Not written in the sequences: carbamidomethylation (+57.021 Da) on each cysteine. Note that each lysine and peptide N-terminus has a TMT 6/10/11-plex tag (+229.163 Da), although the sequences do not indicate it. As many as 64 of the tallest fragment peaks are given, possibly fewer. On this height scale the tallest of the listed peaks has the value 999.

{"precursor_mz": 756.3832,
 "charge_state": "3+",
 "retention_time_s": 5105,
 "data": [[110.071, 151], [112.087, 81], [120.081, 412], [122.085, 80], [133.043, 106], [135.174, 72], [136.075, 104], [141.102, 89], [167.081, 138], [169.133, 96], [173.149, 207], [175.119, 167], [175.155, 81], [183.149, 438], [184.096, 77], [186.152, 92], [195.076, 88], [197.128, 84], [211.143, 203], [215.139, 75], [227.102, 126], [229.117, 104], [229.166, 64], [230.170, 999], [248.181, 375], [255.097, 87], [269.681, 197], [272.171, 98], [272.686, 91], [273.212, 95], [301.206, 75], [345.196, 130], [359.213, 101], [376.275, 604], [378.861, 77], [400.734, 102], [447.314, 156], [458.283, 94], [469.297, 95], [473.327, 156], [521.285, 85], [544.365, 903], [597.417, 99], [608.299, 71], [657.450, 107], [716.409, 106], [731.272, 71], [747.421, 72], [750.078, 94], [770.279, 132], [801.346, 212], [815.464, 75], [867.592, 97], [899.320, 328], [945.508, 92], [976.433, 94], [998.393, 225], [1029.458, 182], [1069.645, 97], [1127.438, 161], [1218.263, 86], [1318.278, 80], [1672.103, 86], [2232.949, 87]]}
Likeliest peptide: S[Phospho]DEEEVELCPILPAK
Estimated confidence: 90%
Competing matches: DS[Phospho]EEEVELCPILPAK, probability 5%
The peaks leave doubt about the order of one residue pair.
Modifications: phosphorylation on S1
Formula: C90[13C]8H162N19[15N]2O35PS
Mass error: +3.0 ppm
Explained intensity: 42%
Cleavages seen: 9 of 14
From protein: Nucleoplasmin-3 (NPM3, O75607)
Residues: 158-172
Protein's organism: Homo sapiens
Order taken from the database: S1-E4, L8-C9, P10-I11
Fragment annotation under the best match:
133.043 imm(C(cam))
230.170 tag ion
272.686 y3^2+
376.275 y1
447.314 y2
544.365 y3
657.450 y4
770.279 b4
801.346 b5-H3PO4
867.592 y6
899.320 b5
998.393 b6
1029.458 b7-H3PO4
1127.438 b7

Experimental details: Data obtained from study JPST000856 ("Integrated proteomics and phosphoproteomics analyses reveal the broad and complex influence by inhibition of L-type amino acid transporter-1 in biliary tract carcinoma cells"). The sample was sourced from Homo sapiens. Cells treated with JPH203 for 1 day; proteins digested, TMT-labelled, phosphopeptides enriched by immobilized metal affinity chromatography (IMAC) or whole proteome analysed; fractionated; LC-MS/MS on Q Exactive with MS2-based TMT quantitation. Sample details: strain: HuCCT1; material: biliary tract cancer cells; extract: IMAC phosphopeptide enrichment. The digest was prepared with trypsin. Note that the instrument was Q Exactive.